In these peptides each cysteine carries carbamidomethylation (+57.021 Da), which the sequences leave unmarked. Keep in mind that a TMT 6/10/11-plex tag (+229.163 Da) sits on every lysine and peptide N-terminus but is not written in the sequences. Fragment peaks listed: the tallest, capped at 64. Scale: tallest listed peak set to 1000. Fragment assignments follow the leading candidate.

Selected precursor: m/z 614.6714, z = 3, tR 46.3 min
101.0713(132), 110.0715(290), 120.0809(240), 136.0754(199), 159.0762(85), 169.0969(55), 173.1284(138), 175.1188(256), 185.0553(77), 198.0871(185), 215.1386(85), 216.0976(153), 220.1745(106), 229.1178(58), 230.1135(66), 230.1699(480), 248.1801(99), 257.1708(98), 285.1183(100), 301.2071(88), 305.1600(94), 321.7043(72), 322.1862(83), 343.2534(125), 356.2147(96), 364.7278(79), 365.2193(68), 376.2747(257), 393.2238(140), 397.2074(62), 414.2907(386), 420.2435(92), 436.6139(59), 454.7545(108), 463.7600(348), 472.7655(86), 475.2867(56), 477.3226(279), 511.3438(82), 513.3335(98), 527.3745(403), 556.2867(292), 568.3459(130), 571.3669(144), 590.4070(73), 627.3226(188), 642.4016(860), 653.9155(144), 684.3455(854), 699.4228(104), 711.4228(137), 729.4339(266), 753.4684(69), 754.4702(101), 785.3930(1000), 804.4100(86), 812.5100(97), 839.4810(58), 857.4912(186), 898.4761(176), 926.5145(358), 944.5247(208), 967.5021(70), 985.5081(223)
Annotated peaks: 175.1188 [y1]; 322.1862 [y2]; 393.2238 [y3]; 556.2867 [y4]; 627.3226 [y5]; 684.3455 [y6]; 785.3930 [y7]; 898.4761 [y8]; 985.5081 [y9]; 301.2071 [b1]; 414.2907 [b2]; 527.3745 [b3]; 642.4016 [b4]; 729.4339 [b5]; 857.4912 [b6]; 944.5247 [b7]; 305.1600 [y2-NH3]; 967.5021 [y9-H2O]; 711.4228 [b5-H2O]; 839.4810 [b6-H2O]; 926.5145 [b7-H2O]; 159.0762 [int(TG)]; 198.0871 [int(SQ-H2O)]; 215.1386 [int(LT)]; 216.0976 [int(SQ)]; 229.1178 [int(LD)]; 230.1135 [int(TGA)]; 101.0713 [imm Q]; 120.0809 [imm F]; 136.0754 [imm Y]; 230.1699 [tag ion]
Peptide call: ALLDSQSLTGAYAFR
How sure: near certain
Formula: C80[13C]4H133N20[15N]O25; Theoretical neutral mass: 1840.9886 Da; Intensity explained: 67%; Cleavages seen: 14 of 14; Precursor neutral mass: 1840.992 Da; Cleavage: one end was not made by the enzyme; Residues whose order the peaks leave open: none

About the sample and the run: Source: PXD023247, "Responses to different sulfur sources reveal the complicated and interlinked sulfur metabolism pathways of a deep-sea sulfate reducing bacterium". Biological source: Oceanidesulfovibrio marinus. Sample details: run type: fraction series; strain: CS1; material: cells. The protease used was trypsin. The instrument was Q Exactive Plus, and the fragmentation method was HCD.